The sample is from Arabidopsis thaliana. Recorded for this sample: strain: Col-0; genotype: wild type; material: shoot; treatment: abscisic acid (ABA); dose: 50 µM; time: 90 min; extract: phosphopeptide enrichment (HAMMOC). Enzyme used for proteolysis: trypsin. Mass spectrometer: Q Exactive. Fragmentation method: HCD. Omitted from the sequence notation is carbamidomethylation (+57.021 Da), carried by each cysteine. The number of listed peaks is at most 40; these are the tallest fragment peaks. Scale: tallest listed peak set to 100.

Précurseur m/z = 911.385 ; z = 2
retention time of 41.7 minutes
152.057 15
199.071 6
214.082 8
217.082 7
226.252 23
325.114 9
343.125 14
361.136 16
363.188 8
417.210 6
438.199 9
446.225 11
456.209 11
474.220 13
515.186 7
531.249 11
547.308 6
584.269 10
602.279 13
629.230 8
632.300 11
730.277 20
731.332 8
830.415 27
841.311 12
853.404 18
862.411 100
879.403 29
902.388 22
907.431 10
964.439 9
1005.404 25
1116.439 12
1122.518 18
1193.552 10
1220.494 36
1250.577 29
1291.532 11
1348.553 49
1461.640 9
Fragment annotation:
199.07  int. SE-H2O
214.08  b3-H2O
217.08  int. SE
343.13  b4-H2O
361.14  b4
417.21  y4-H3PO4
446.23  a5
456.21  b5-H2O
474.22  b5
515.19  y4
584.27  b7-H2O
602.28  b7
629.23  y5
632.30  y6-H3PO4
730.28  y6
841.31  y7-NH3
902.39  p-H2O++
907.43  y8-H3PO4
964.44  b10
1005.40  y8
1116.44  y9-NH3
1122.52  y10-H3PO4
1193.55  b12
1220.49  y10
1250.58  y12-H3PO4
1291.53  y11
1348.55  y12
1461.64  y13
Best candidate: GSSELGASQFQTNSS[Phospho]NK - 55%; GSSELGASQFQTNS[Phospho]SNK - 45%
The fragments leave the site open.
Observed mass: 1820.755 Da